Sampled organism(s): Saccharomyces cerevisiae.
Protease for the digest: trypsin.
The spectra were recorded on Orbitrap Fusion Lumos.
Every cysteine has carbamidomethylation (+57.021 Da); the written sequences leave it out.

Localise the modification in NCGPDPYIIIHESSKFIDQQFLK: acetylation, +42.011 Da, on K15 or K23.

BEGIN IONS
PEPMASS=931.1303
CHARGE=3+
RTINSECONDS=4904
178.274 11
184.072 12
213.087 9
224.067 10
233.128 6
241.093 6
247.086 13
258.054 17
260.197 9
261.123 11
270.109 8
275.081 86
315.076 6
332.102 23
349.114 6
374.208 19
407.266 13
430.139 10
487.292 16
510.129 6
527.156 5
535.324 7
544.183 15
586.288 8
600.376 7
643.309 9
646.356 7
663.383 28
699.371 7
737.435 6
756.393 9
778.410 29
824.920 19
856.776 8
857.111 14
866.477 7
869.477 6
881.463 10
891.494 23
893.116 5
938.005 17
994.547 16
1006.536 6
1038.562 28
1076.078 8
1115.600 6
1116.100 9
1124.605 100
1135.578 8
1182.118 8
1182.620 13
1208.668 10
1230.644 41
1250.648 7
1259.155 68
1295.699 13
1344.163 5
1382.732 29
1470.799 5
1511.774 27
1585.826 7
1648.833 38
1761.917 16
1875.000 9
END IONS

With the modification on K15 there is a fit to y5 at 663.383, y6 at 778.410 and y8 at 1038.562; with it on K23 there is not. Position of the modification: K15. Written out: NCGPDPYIIIHESSK[Acetyl]FIDQQFLK.

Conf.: 0.90
Interpreted peaks:
int PD	213.087
int PY-CO	233.128
a2	247.086
b2-NH3	258.054
y2	260.197
int PY	261.123
int GPD	270.109
b2	275.081
b3-NH3	315.076
b3	332.102
int PYI	374.208
y3	407.266
int CGPD	430.139
int PYII	487.292
b5-NH3	527.156
y4	535.324
b5	544.183
int PDPYI	586.288
int PYIII	600.376
y5-NH3	646.356
y5	663.383
int PDPYII	699.371
int PYIIIH	737.435
y12++	756.393
y6	778.410
y13++	824.920
y14++	881.463
y7	891.494
y22+++	893.116
y15++	938.005
y16++	994.547
y8	1038.562
y17++	1076.078
y18-H2O++	1115.600
y18-NH3++	1116.100
y18++	1124.605
y19++	1182.118
y19++ M+1	1182.620
y9	1208.668
y20++	1230.644
y21-NH3++	1250.648
y21++	1259.155
y10	1295.699
y11	1382.732
y12	1511.774
y13	1648.833
y14	1761.917
y15	1875.000